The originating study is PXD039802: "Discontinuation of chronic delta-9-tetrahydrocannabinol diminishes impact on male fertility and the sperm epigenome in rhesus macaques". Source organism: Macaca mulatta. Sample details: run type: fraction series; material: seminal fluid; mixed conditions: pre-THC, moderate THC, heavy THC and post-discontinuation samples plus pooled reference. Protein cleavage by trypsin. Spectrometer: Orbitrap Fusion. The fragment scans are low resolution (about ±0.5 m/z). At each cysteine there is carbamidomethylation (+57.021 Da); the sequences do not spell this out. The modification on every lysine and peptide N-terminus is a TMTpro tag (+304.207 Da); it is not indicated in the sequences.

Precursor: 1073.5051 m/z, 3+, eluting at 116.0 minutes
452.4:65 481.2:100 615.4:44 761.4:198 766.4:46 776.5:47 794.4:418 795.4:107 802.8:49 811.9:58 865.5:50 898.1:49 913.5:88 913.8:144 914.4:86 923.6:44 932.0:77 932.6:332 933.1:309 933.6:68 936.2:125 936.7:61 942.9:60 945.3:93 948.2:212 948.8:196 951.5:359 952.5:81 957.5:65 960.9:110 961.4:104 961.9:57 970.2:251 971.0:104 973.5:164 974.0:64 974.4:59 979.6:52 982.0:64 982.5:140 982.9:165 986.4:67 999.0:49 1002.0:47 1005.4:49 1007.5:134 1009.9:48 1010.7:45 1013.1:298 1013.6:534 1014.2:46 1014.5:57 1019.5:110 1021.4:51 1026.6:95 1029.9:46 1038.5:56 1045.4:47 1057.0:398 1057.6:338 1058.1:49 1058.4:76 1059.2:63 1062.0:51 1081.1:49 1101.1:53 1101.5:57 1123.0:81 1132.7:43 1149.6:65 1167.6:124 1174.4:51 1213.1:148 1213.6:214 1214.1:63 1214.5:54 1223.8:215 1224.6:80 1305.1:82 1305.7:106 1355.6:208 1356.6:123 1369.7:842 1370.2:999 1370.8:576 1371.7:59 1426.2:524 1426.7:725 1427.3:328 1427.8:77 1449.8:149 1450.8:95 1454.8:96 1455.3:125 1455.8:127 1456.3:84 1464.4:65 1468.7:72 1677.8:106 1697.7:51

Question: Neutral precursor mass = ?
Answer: Evaluating 3 × (m/z − 1.00728) gives 3217.493 Da.

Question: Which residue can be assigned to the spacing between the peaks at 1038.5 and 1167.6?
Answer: The observed gap, 129.1, agrees with the residue mass of glutamate (E), 129.0.

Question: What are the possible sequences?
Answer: ESSWPQGFGQLTQLGMEQHYELGEY
Confidence: almost certain

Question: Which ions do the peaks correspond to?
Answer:
1369.7 b21^2+
1426.2 b22^2+
794.4 b4
932.6 b14^2+
970.2 y16^2+
1223.8 b19^2+ or b8
1355.6 y11
761.4 b11^2+
1213.1 y21^2+
1167.6 y9
1356.6 y11 M+1
1019.5 b6
960.9 b15^2+ or y16-H2O^2+
795.4 b4 M+1
481.2 y4
1454.8 b23^2+
1026.6 b16^2+
1305.1 b20^2+
1468.7 y12
811.9 b12^2+
1038.5 y8
1021.4 y8-NH3
1697.7 y14
776.5 b4-H2O